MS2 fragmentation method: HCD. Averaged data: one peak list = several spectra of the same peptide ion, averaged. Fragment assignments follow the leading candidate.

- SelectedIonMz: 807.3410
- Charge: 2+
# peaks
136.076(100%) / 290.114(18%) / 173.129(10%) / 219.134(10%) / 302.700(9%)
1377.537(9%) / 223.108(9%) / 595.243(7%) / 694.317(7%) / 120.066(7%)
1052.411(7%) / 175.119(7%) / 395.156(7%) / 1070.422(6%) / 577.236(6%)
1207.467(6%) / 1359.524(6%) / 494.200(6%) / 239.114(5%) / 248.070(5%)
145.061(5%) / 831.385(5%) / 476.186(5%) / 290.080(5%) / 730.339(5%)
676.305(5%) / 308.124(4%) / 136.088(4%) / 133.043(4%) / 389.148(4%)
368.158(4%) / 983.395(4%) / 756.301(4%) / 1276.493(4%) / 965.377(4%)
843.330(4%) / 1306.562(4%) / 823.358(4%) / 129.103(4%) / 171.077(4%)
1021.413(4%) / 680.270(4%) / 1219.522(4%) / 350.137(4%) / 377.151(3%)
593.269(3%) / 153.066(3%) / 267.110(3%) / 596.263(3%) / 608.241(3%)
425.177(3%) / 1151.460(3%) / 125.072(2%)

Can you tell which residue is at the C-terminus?
Threonine [T].

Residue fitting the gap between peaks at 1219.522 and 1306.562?
Taking the difference yields 87.040, in agreement with serine (S), residue mass 87.032.

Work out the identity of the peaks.
136.076  Y immonium
290.114  b3-H2O+
219.134  y2+
1377.537  b13-H2O+
120.066  y1+
395.156  b4+
1207.467  b11+
239.114  internal TH
248.070  internal SC(+57.02)
145.061  b2+
831.385  y8+
476.186  internal SC(+57.02)EV
290.080  internal C(+57.02)E
730.339  y7+
308.124  b3+
133.043  C(cam) immonium
389.148  internal C(+57.02)EV
368.158  internal THE
1276.493  b12-H2O+
1306.562  y12+
1021.413  b9+
1219.522  y11+
377.151  b4-H2O+
267.110  internal HE
425.177  internal THEG

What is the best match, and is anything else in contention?
#1 GSYSC(+57.02)EVTHEGSTVT, confident